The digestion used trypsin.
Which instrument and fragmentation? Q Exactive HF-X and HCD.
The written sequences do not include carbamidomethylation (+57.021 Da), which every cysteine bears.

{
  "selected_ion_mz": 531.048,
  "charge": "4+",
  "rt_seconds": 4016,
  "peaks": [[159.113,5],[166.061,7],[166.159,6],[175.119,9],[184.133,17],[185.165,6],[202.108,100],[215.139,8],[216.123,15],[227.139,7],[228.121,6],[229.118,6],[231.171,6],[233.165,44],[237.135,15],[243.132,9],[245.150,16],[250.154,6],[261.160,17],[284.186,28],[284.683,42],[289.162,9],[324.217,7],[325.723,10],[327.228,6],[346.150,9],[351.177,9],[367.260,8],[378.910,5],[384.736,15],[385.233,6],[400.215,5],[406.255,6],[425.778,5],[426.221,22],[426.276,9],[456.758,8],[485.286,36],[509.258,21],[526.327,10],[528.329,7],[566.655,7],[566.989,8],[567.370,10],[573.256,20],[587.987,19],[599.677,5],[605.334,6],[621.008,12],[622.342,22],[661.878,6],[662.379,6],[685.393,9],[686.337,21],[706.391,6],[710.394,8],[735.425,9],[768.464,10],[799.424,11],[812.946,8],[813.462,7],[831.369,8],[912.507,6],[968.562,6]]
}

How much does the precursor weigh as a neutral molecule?
2120.163 Da; that is (m/z − 1.00728) times 4.

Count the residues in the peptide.
17 residues long.

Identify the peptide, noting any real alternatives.
FLVHNVKELELLLM(ox)HNR (confident)

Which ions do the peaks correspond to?
175.119 -> y1+; 233.165 -> a2+; 261.160 -> b2+; 289.162 -> y2+; 351.177 -> int(VHN); 400.215 -> y6++; 426.221 -> y3+; 456.758 -> y7++; 509.258 -> y4-CH4SO+; 573.256 -> y4+; 587.987 -> y14+++; 605.334 -> b10++; 621.008 -> y15+++; 622.342 -> y5-CH4SO+; 661.878 -> b11++; 662.379 -> b11++ isotope; 686.337 -> y5+; 706.391 -> y11++; 710.394 -> b6+; 735.425 -> y6-CH4SO+; 799.424 -> y6+; 812.946 -> y13++; 912.507 -> y7+